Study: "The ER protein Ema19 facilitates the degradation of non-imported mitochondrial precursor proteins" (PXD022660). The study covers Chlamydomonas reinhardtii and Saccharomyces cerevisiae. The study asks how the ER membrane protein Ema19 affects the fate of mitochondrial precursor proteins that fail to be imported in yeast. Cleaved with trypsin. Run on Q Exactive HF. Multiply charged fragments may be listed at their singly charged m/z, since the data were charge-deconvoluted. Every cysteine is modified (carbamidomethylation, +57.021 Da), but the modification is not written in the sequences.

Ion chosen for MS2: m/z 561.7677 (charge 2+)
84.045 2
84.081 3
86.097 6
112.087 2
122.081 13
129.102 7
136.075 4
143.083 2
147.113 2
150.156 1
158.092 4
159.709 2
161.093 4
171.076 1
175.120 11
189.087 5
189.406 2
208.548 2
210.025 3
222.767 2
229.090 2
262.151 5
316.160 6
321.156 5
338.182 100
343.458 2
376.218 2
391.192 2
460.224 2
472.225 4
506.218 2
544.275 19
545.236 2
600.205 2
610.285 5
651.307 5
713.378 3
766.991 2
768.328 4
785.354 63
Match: NNSRPTDYR
Est. probability: 0.95
Mods: none
Calculated mass: 1121.5214 Da
Error: -0.5 ppm
Explained intensity: 65%
Source protein: Nuclear polyadenylated RNA-binding protein 3 (NAB3, P38996)
Position in protein: 555-563
Precursor neutral mass: 1121.521 Da
Stretches of unproven order: S3-R4, P5-D7
Annotation:
84.045 2 unknown
84.081 3 unknown
86.097 6 unknown
112.087 2 immonium R-NH3
122.081 13 unknown
129.102 7 unknown
136.075 4 immonium Y
143.083 2 unknown
147.113 2 unknown
150.156 1 unknown
158.092 4 y1-NH3
159.709 2 unknown
161.093 4 unknown
171.076 1 unknown
175.120 11 y1
189.087 5 unknown
189.406 2 unknown
208.548 2 unknown
210.025 3 unknown
222.767 2 unknown
229.090 2 b2
262.151 5 unknown
316.160 6 unknown
321.156 5 y2-NH3
338.182 100 y2
343.458 2 unknown
376.218 2 unknown
391.192 2 unknown
460.224 2 unknown
472.225 4 b4
506.218 2 unknown
544.275 19 unknown
545.236 2 unknown
600.205 2 unknown
610.285 5 unknown
651.307 5 y5
713.378 3 unknown
766.991 2 unknown
768.328 4 b7-NH3
785.354 63 b7